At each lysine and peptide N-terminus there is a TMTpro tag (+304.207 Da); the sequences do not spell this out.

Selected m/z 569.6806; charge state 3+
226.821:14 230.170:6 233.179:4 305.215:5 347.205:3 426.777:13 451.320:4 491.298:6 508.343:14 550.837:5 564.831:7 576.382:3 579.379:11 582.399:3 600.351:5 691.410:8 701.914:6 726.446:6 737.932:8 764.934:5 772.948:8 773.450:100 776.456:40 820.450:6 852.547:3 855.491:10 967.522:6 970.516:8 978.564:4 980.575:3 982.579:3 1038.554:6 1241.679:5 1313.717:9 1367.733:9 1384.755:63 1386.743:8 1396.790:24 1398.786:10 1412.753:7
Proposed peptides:
1) KDEFAGK, 0.99
PTMs: only the fixed ones | Elemental formula: C59[13C]21H130N12[15N]6O21 | Calculated mass: 1706.0185 Da | Error: +0.9 ppm | Matched intensity: 20% | Cleavages seen: 6 of 6 | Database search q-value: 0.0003 | Organism: Bdellovibrio bacteriovorus | Measured neutral mass: 1706.020 Da
Marked peaks: 451.320 is y1 | 508.343 is y2 | 579.379 is y3 | 726.446 is y4 | 855.491 is y5 | 970.516 is y6 | 852.547 is b2 | 426.777 is b2^2 | 491.298 is b3^2 | 564.831 is b4^2 | 600.351 is b5^2 | 305.215 is whole tag

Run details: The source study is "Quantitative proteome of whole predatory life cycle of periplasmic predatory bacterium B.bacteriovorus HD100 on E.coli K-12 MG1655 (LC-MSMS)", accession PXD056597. In terms of species, the sample is from Bdellovibrio bacteriovorus HD100. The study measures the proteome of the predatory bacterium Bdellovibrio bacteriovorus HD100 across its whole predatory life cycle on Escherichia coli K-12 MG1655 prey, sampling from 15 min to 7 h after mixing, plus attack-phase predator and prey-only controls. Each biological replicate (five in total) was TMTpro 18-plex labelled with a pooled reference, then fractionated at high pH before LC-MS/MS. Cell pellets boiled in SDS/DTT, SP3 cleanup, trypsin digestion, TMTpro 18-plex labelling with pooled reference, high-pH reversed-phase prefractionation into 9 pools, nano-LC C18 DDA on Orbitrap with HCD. The digest was prepared with trypsin. The data come from Orbitrap Fusion Lumos.